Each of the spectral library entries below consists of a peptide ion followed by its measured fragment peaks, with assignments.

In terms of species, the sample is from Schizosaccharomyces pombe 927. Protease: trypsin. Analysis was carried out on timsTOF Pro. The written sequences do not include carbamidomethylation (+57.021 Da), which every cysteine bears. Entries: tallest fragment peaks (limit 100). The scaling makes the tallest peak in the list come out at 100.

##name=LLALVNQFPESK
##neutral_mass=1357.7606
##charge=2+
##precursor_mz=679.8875
     Ion m/z    Rel. Int.          ion
--------------------------------------
     199.183            6         a(2)
     213.124           11
     227.169            6
     240.134            8
     244.113            6
     253.226            6
     283.049            7
     286.139            7
     298.209           42         b(3)
     298.229            5
     345.175           12     y(3)-H2O
     348.197            9
     363.183            6         y(3)
     373.190           10
     382.223            6
     383.299           23         a(4)
     391.176           11
     396.205           10
     397.278            6 internal LALV
     404.177            7
     404.193            7
     411.298           13         b(4)
     415.266            9
     418.168           11
     418.182            8
     424.223            8
     427.244            7
     430.194            9
     440.172           10
     442.208            6
     442.228           11     y(4)-H2O
     452.197            6
     460.237           66         y(4)
     461.264            6
     469.274            6
     471.232            6
     475.241            7
     480.312            6
     482.369            9         a(5)
     490.281            6
     501.253            8
     508.294            7
     510.222            6
     510.367            8         b(5)
     517.318            6
     522.275           10  y(9)-H2O 2+
     525.340            8
     526.299           10
     531.787            6
     540.250            6
     550.297            8
     555.223            6
     563.277            6
     589.802            6
     592.242            9
     598.290            7
     599.324            7
     602.328            8
     607.306           56         y(5)
     608.375            6
     619.401            5
     622.348           11
     628.343            6
     631.347            7
     631.757            6
     642.359            5
     645.372            7
     647.833            9
     656.327           12
     656.344            7
     670.355            8
     671.346           11
     673.371            7
     703.313           10
     715.410            6
     735.364           22         y(6)
     735.388           13
     759.326            6
     788.406            7
     791.435            7
     812.363            5
     832.380           22     y(7)-NH3
     835.385            7
     849.410          100         y(7)
     862.354            7
     873.488            6
     896.427            7
     896.521           15
     944.576            6
     948.479           80         y(8)
     949.517            5
     959.412            7
     994.555            6
    1057.520            9
    1058.561            6
    1061.569           24         y(9)
    1115.568            6    y(10)-NH3
    1125.616            6        b(10)
    1132.598           17        y(10)
    1133.604           29
Probability correct: 0.99

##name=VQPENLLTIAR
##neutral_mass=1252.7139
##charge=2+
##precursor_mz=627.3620
     Ion m/z    Rel. Int.          ion
--------------------------------------
     219.154            3
     227.100            2  internal PE
     294.106            2
     294.115            1
     301.144            2
     307.185            1
     309.192            1
     322.158            2
     339.164            2
     341.144            8 internal PEN
     341.237            1
     342.167            2
     357.212            1
     359.237            3         y(3)
     370.083            2
     373.235            1
     402.268            3
     413.962            1
     425.243            2
     426.237            5         a(4)
     428.268            1
     443.261            2     y(4)-NH3
     454.227            5         b(4)
     456.261            3  y(8)-H2O 2+
     459.175            1
     459.291            3
     460.287           17         y(4)
     504.324            2
     504.796            4  y(9)-H2O 2+
     505.189            1
     505.282            2  y(9)-NH3 2+
     510.162            1
     514.264            2
     522.298            1
     523.250            2
     525.327            1
     527.164            2
     531.328            1
     539.321            6
     549.240            1
     551.220            2
     551.274            2
     556.350            2     y(5)-NH3
     560.268            2
     560.306            1
     565.264            3
     570.324            2
     573.094            1
     573.332            2
     573.369           16         y(5)
     591.313            1
     609.853            2
     616.402            2
     617.413            2
     630.401            2
     632.335            1
     633.321            2
     633.337            1
     647.273            1
     650.354            1
     651.351            3
     654.418            1
     667.374            2
     668.363            2 internal PENLLT
     669.439            4
     670.389            2
     679.290            5
     686.456           13         y(6)
     687.472            3
     698.379            4
     731.421            2
     732.430            3
     753.449            2
     761.401            3
     764.429            2
     783.477            2     y(7)-NH3
     792.368            6
     795.417            2
     800.364            1
     800.497           17         y(7)
     827.427            2
     828.423            3
     829.434            4
     851.346            1
     852.480            2
     889.512            2
     890.502            4
     892.461            3
     912.529            1
     929.539            8         y(8)
     929.569            1
     930.564            2
     939.428            3
     940.505            5
     982.569            3
     996.451            6
    1009.569            1     y(9)-NH3
    1026.595          100         y(9)
    1028.574            2
    2274.330            3
Probability correct: 0.99

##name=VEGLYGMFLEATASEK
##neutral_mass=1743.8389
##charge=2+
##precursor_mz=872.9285
     Ion m/z    Rel. Int.          ion
--------------------------------------
     125.505           11
     242.107           14
     249.158           13
     258.141           13         a(3)
     277.155           27
     277.163           16
     285.101           12
     286.139           98         b(3)
     297.180           14
     351.211            9
     363.185           20         y(3)
     370.140           14
     371.226           90
     384.231           11
     387.165           12
     397.209           11
     399.231           15
     404.181           12
     419.227           10
     420.173            9
     435.223           10
     439.243           10
     449.201           20
     451.202           10
     452.197           10
     462.624           12
     464.183           11
     464.210           10
     465.341           11
     473.298           11
     488.249           10
     492.227            9
     494.205           13
     494.247           14
     502.233           17
     503.228           16
     518.190           10
     534.290           73
     535.261           16
     535.274           24         y(5)
     538.269           10
     541.719           10
     547.300           18
     570.296           10
     572.264           12
     591.290           10
     591.318           16
     593.829           11
     601.375           11
     605.604           10
     606.309           60         y(6)
     614.298           10
     619.307           14         b(6)
     626.305           13
     632.314           11
     651.289           27
     667.322           17
     669.306           10
     671.384           11
     675.354           11
     678.739           14
     699.305           12
     711.445           10
     721.361           15 y(13)-H2O 2+
     731.375           10
     734.378           10
     735.352          100         y(7)
     736.374           11
     749.907           12
     750.355           20         b(7)
     752.351           16
     759.370           10
     767.878           15
     767.952           15
     769.868           16
     784.367           13
     798.329           11
     818.414           11
     823.892           12
     824.501           17
     834.398           14
     834.442           18
     839.840           10
     848.436           94         y(8)
     857.402           13
     864.440           15
     875.938           13
     883.404           10
     886.479           11
     966.467           17
     995.502           95         y(9)
     995.534           15
    1047.517           10
    1065.564           12
    1126.391           12
    1126.566           22
    1183.563           69        y(11)
    1346.637           35        y(12)
    1742.790           70
    1745.877           74
Probability correct: 0.99